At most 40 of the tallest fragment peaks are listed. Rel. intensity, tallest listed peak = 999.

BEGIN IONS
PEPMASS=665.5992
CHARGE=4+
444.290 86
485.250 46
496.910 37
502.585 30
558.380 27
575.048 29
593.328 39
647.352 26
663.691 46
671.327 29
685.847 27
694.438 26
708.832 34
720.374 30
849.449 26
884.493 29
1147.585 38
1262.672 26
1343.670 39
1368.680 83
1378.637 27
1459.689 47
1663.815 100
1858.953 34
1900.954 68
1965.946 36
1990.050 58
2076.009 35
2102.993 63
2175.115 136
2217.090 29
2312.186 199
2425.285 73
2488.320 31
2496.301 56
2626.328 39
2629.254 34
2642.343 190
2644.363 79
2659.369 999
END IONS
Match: YALHWLVLGTHTSDEQNHLVVAR (secure, 99%)
Modified residues: none
Calculated monoisotopic mass: 2658.3667 Da
Share of listed intensity explained: 67%
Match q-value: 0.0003
From protein: Histone-binding protein RBBP7 (Rbbp7, Q60973)
Residues: 60-82
Species: Mus musculus
Neutral mass: 2658.368 Da
Residues whose order the peaks leave open: L6-L8, G9-T10, T12-N17, V20-R23
Fragment annotation:
| m/z | ion |
|---|---|
| 444.290 | y4 |
| 485.250 | b4 |
| 502.585 | y13^3 |
| 663.691 | y18^3 |
| 671.327 | b5 |
| 694.438 | y6 |
| 1147.585 | y20-H2O^2 |
| 1368.680 | y12 |
| 1663.815 | y15 |
| 1858.953 | y17-NH3 |
| 1965.946 | b17 |
| 2102.993 | b18 |
| 2175.115 | y19 |
| 2312.186 | y20 |
| 2425.285 | y21 |
| 2496.301 | y22 |
| 2659.369 | parent |

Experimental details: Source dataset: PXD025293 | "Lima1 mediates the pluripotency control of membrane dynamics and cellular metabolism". Taxon: Mus musculus. Recorded for this sample: treatment: proximity-dependent biotinylation of Lima1 interactors; extract: anti-biotin antibody enrichment of biotinylated peptides. Protein digestion was performed with trypsin. Data acquired on timsTOF Pro. Where isotope peaks gave a fragment's charge, it was converted to its singly charged m/z.